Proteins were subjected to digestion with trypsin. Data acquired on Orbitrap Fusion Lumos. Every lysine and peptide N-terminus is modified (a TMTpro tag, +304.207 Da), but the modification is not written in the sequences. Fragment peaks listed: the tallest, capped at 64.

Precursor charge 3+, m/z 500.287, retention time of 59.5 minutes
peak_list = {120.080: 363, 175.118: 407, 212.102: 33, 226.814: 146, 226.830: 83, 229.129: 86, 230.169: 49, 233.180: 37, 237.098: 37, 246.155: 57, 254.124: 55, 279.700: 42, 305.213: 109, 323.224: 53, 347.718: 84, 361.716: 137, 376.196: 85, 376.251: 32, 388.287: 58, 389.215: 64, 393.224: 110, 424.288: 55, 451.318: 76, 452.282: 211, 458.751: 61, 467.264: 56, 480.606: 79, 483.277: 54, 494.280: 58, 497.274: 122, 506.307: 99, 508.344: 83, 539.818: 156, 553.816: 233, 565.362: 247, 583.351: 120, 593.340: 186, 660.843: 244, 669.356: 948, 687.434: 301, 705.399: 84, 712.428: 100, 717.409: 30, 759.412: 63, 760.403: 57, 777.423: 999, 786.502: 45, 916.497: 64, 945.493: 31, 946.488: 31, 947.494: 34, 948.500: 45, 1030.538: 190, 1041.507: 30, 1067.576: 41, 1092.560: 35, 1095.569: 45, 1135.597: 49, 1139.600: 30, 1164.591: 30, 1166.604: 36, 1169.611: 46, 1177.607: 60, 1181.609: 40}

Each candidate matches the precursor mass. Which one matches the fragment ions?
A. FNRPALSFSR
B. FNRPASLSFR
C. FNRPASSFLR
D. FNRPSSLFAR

D, namely FNRPSSLFAR.

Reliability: confident, 99%
Fragment matches:
y1 +R	175.12
y2 +A	246.16
y3 +F	393.22
y4 +L	506.31
y5 +S	593.34
y7 +PS	777.42
y7²⁺	389.22
y8²⁺ +R	467.26
b1 +F	452.28
b3²⁺ +NR	361.72
b6²⁺ +PSS	497.27
b7²⁺ +L	553.82
y2-NH3	229.13
y3-NH3	376.20
y7-H2O	759.41
y7-NH3	760.40
y8-NH3	916.50
y8-NH3²⁺	458.75
y9-NH3	1030.54
b3-NH3	705.40
a1	424.29
p-H2O³⁺	494.28
immonium F	120.08
cleaved tag	305.21